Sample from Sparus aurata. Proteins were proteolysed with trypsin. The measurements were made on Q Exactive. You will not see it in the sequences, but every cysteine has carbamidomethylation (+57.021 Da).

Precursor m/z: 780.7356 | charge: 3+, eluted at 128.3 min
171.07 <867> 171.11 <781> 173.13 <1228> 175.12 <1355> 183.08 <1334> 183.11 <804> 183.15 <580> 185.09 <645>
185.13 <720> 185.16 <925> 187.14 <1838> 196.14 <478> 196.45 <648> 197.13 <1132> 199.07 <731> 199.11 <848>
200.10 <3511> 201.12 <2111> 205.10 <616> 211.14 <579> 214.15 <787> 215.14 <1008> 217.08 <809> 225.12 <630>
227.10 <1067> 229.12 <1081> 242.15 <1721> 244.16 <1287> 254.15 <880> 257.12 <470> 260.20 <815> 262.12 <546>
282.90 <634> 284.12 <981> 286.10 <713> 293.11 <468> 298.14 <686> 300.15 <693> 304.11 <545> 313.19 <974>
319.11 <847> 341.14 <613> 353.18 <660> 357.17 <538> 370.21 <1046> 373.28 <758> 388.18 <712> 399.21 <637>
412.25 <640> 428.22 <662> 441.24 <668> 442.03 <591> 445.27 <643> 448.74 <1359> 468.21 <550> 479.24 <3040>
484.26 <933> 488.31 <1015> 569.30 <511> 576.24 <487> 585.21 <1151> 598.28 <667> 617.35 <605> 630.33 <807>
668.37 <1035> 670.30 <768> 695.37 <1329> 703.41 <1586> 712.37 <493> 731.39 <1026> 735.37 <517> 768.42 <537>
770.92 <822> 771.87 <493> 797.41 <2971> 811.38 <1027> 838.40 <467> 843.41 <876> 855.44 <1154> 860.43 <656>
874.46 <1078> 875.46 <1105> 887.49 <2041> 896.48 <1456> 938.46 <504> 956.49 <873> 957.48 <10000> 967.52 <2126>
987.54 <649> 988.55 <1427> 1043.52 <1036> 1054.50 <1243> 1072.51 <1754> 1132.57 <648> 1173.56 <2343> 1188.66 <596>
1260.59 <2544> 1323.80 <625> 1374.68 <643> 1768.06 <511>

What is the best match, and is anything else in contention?
1. AQLQQVEVALSTDPENEDLLK (0.99)

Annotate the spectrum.
y8 (957.48), b2 (200.10), y8^2 (479.24), b7 (797.41), y11 (1260.59), y10 (1173.56), b9 (967.52), internal-LS (201.12), y3^2 (187.14), y9 (1072.51), internal-QL (242.15), b8 (896.48), b2-NH3 (183.08), y9-H2O (1054.50), internal-LS-CO (173.13), internal-PENED (585.21), internal-VE (229.12), internal-PE (227.10), internal-QLQ (370.21), b6 (668.37), y6 (731.39), y4 (488.31), b3 (313.19), y7-NH3 (843.41), internal-PE-CO (199.11), y2 (260.20), internal-TD (217.08), internal-LS-H2O (183.11), internal-QL-CO (214.15), internal-VA (171.11), y3 (373.28), internal-TD-H2O (199.07), internal-AL (185.13), internal-STD-H2O (286.10), internal-EVA (300.15), b4 (441.24), y7 (860.43), internal-PEN (341.14), y5 (617.35), internal-STD (304.11), internal-QVE (357.17), b5 (569.30), internal-QQ (257.12)